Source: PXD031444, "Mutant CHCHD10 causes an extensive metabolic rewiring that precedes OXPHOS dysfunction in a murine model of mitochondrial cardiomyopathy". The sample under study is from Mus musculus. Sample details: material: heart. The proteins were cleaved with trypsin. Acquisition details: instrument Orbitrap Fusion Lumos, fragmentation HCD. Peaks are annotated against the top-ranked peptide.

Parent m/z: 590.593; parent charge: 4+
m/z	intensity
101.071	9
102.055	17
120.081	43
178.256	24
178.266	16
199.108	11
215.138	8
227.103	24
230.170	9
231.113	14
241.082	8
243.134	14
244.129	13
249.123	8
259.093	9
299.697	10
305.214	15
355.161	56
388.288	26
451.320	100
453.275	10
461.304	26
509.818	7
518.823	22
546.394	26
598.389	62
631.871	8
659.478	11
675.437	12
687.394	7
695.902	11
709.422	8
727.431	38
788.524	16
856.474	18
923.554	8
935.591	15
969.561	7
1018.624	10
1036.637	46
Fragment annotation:
Imm-Q 101.071
Imm-E 102.055
Imm-F 120.081
internal TP 199.108
internal IE-CO 215.138
internal PE 227.103
internal FT-H2O 231.113
internal EE-H2O 241.082
internal IE 243.134
internal FT 249.123
internal EE 259.093
y2²⁺ 299.697
cleaved tag 305.214
internal PEQ 355.161
y1 451.320
b6-H2O²⁺ 509.818
b6²⁺ 518.823
b2 546.394
y2 598.389
b8²⁺ 631.871
b3 659.478
internal K[TMTpro]IE 675.437
b9²⁺ 695.902
y3-H2O 709.422
y3 727.431
b4 788.524
y4 856.474
b5 935.591
y5 969.561
b6-H2O 1018.624
b6 1036.637
Proposed sequence: IK[TMTpro]IEFTPEQIEEFK[TMTpro]
Conf.: almost certain
Mods: a TMTpro tag on K2 and a TMTpro tag on K14 | Monoisotopic mass: 2358.3332 Da | Share of listed intensity explained: 83% | Cleavages seen: 11 of 13 | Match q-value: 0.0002 | Taxon: Mus musculus | Order taken from the database: I1-K2, P7-E8